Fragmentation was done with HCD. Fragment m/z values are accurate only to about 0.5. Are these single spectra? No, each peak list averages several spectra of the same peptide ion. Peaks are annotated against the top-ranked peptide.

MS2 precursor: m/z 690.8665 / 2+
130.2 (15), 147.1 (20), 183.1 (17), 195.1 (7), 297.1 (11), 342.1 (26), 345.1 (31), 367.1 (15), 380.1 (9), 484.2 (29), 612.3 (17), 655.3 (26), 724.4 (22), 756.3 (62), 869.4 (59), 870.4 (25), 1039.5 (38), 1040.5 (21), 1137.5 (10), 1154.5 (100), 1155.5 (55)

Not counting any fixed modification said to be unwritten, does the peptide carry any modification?
Negative.

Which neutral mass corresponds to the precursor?
Applying (m/z − 1.00728) × 2 yields 1379.718 Da.

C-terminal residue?
Lysine, written K.

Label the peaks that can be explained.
{"147.1": "y1", "655.3": "y5", "756.3": "y6", "869.4": "y7", "1039.5": "y9", "1154.5": "y10", "342.1": "b3", "345.1": "y3-H2O", "1137.5": "y10-NH3", "484.2": "a5", "870.4": "y7 iso1", "1040.5": "y9 iso1", "1155.5": "y10 iso1"}

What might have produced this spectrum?
LLDGLLTEYESK, probability 99%

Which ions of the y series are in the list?
y1, y5, y6, y7, y9 and y10.

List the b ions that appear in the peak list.
b3.

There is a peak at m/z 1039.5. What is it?
That's y9 at m/z 1039.5, in other words the last 9 residues (GLLTEYESK), charge 1+.

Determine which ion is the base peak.
You are looking at y10 at m/z 1154.5, which corresponds to the last 10 residues (DGLLTEYESK), charge 1+.